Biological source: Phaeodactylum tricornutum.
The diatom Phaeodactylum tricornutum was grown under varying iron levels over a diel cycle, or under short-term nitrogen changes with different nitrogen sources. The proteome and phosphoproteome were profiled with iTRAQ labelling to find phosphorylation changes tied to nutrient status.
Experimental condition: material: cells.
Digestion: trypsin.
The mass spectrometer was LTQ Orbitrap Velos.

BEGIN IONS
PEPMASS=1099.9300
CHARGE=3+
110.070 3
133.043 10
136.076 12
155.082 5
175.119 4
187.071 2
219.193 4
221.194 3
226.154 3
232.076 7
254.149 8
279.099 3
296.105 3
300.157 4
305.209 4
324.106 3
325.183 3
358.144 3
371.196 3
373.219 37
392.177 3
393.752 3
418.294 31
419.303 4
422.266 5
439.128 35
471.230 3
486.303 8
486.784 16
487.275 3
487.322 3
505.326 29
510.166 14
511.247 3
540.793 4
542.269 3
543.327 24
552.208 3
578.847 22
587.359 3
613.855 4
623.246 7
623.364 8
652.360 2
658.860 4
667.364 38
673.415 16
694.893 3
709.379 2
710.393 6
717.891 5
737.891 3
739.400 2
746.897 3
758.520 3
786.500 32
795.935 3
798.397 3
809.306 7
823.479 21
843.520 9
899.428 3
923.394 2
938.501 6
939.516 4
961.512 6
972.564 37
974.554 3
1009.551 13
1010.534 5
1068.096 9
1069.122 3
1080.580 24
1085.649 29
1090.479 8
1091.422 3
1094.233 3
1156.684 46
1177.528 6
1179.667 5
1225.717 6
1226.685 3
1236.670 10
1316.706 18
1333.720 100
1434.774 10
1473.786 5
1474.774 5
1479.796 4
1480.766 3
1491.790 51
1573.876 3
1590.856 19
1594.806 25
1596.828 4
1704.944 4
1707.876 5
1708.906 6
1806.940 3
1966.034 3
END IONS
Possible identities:
1. (+304.21)-LSPAIGELAC(+57.02)YDIVGTPGVAADLSHIPTR	probable, 90%
Modifications: an iTRAQ 8-plex tag on the N-terminus and carbamidomethylation on C10 | Formula: C139[13C]7H237N38[15N]O45S | Theoretical neutral mass: 3296.7382 Da | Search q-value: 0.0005 | Protein: malate dehydrogenase (MDH, B7GEG9) | Location: 48-76 | Protein's organism: Phaeodactylum tricornutum | Order not shown by the fragments: P3-A4, G18-V19, P27-T28
Peak labels: immonium H at 110.070, immonium C(cam) at 133.043, immonium Y at 136.076, internal-PG at 155.082, y_1 at 175.119, internal-GE at 187.071, internal-AC(+57.02) at 232.076, internal-PGV at 254.149, internal-YD at 279.099, internal-IGE at 300.157, y_3 at 373.219, b_1 at 418.294, internal-C(+57.02)YD at 439.128, y_4 at 486.303, b_2-H2O at 487.322, b_2 at 505.326, internal-AC(+57.02)YD at 510.166, internal-PGVAAD at 511.247, y_10(2+) at 540.793, internal-C(+57.02)YDI at 552.208, y_5 at 623.364, y_13-NH3(2+) at 658.860, y_13(2+) at 667.364, b_4 at 673.415, y_14-NH3(2+) at 709.379, y_6 at 710.393, y_14(2+) at 717.891, y_15-NH3(2+) at 737.891, b_5 at 786.500, y_16(2+) at 795.935, y_7 at 823.479, b_6 at 843.520, y_8 at 938.501, b_7 at 972.564, y_9 at 1009.551, y_10 at 1080.580, b_8 at 1085.649, prec-NH3(3+) at 1094.233, b_9 at 1156.684, y_12 at 1236.670, b_10 at 1316.706, y_13 at 1333.720, y_14 at 1434.774, y_15-H2O at 1473.786, y_15-NH3 at 1474.774, b_11 at 1479.796, y_15 at 1491.790, y_16 at 1590.856, b_12 at 1594.806, b_13 at 1707.876, b_14 at 1806.940